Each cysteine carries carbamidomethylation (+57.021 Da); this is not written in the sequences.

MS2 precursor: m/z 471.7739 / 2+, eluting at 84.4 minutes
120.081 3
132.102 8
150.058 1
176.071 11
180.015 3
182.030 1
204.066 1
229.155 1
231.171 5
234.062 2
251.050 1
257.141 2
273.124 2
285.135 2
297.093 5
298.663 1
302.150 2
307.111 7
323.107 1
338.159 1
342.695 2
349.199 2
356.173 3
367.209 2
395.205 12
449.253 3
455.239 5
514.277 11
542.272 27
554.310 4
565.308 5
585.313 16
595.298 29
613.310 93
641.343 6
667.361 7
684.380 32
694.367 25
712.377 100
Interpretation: GTVHFAVVI
Posterior probability: 99%
Chemical formula: C45H71N11O11
Matched intensity: 85%
Bond coverage: 5 of 8
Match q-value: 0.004
Source protein: Collagen alpha-2(VI) chain (COL6A2, P12110)
Location: 152-160
Neutral mass: 941.533 Da
Specificity: one end was not made by the enzyme
Order taken from the database: G1-H4
Peak assignments:
120.081 3 imm. F
132.102 8 y1
150.058 1 n/a
176.071 11 n/a
180.015 3 n/a
182.030 1 n/a
204.066 1 n/a
229.155 1 n/a
231.171 5 y2
234.062 2 n/a
251.050 1 n/a
257.141 2 HF-CO internal
273.124 2 n/a
285.135 2 HF internal
297.093 5 n/a
298.663 1 n/a
302.150 2 n/a
307.111 7 n/a
323.107 1 n/a
338.159 1 n/a
342.695 2 n/a
349.199 2 n/a
356.173 3 HFA internal
367.209 2 a4
395.205 12 b4
449.253 3 n/a
455.239 5 VHFA internal
514.277 11 a5
542.272 27 b5
554.310 4 n/a
565.308 5 n/a
585.313 16 a6
595.298 29 b6-H2O
613.310 93 b6
641.343 6 n/a
667.361 7 n/a
684.380 32 a7
694.367 25 b7-H2O
712.377 100 b7

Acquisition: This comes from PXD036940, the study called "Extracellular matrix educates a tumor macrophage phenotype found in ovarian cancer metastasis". Species: Homo sapiens. Experimental condition: clinical group: ovarian cancer metastasis; extract: ECM enrichment, urea solubilization, trypsin digest. Enzyme used for proteolysis: trypsin. MS instrument: Q Exactive.